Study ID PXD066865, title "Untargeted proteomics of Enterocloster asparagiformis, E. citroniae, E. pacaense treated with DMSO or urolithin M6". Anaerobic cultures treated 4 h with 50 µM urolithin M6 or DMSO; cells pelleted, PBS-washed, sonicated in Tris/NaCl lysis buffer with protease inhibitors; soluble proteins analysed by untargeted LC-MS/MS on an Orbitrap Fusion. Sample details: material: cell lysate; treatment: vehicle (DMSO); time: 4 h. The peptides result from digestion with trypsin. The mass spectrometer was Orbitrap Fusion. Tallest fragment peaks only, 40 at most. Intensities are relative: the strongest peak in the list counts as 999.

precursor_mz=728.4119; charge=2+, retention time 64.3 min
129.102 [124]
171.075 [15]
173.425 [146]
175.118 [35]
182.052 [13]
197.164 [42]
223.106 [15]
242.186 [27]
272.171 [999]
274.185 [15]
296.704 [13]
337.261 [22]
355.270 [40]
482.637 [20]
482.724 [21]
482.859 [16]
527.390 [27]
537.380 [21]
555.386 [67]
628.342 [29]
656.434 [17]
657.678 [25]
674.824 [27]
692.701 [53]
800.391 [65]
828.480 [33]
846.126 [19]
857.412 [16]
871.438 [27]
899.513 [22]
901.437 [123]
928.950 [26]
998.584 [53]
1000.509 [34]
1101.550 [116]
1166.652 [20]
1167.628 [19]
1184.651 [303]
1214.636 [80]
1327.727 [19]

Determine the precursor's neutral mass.
Applying (m/z − 1.00728) × 2 yields 1454.809 Da.

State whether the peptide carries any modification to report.
The answer is no.

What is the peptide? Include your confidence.
KIITVTGDAVADPR, 99%

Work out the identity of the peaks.
y1 = 175.12, b2 = 242.19, y2 = 272.17, b3-H2O = 337.26, b3 = 355.27, a5 = 527.39, b5-H2O = 537.38, b5 = 555.39, y6 = 628.34, b6 = 656.43, y8 = 800.39, b8 = 828.48, b9 = 899.51, y9 = 901.44, b10 = 998.58, y10 = 1000.51, y11 = 1101.55, b12-H2O = 1166.65, b12-NH3 = 1167.63, b12 = 1184.65, y12 = 1214.64, y13 = 1327.73

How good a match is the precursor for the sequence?
Computed m/z 728.4119, giving 0.0 ppm error.

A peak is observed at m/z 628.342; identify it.
The peak at m/z 628.342 is assigned to y6, which represents the last 6 residues (AVADPR), charge 1+.

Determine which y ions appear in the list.
y1, y2, y6, y8, y9, y10, y11, y12 and y13.